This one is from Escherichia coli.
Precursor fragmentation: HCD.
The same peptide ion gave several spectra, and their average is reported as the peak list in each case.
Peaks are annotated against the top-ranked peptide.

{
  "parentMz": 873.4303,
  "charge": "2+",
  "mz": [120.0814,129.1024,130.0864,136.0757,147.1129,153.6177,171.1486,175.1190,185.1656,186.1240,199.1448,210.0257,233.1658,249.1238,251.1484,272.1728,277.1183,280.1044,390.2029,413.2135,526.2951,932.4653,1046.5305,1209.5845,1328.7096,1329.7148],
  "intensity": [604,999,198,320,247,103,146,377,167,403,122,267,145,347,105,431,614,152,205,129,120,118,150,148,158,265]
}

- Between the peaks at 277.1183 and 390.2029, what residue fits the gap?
  That is a gap of 113.0846, so it matches leucine or isoleucine (L/I) (residue mass 113.0841).

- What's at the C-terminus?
  K, lysine.

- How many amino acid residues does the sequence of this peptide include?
  Residue count: 13.

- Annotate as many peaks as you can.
  imm(F) 120.0814, y1-H2O 129.1024, y1-NH3 130.0864, imm(Y) 136.0757, y1 147.1129, a2 249.1238, LH internal 251.1484, b2 277.1183, b3 390.2029, y3 413.2135, y4 526.2951, y7 932.4653, y8 1046.5305, y9 1209.5845

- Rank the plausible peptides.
  FELFYNKYDLHEK, probability 99%